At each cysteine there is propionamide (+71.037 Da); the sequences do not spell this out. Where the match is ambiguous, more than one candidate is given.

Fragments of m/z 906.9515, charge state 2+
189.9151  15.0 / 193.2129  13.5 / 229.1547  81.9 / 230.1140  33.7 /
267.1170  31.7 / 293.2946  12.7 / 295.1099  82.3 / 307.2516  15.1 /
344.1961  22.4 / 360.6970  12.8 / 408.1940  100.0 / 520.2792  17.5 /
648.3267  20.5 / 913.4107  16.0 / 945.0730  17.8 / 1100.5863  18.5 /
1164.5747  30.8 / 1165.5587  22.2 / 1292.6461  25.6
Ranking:
1. M[Oxidation]FLLQGAQM[Oxidation]LQMLEK (85%)
Molecular formula: C79H133N19O23S3; Calculated monoisotopic mass: 1811.8984 Da; Precursor error: -5.5 ppm; Share of listed intensity explained: 60%; Bonds covered: 6 of 14; Neutral mass: 1811.888 Da
Interpreted peaks: a2 = 267.1170, b2 = 295.1099, b3-CH4SO = 344.1961, b3 = 408.1940, y4 = 520.2792, y5 = 648.3267, y10 = 1164.5747, b10 = 1165.5587, y11 = 1292.6461

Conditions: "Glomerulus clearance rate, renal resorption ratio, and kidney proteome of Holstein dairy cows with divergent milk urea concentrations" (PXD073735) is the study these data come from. Source organism: Bos taurus. Recorded for this sample: strain: German Holstein; material: kidney cortex and medulla; medium: total mixed ration, 15% crude protein. Proteins were cut into peptides with trypsin. Measurements were performed with Q Exactive HF as the instrument.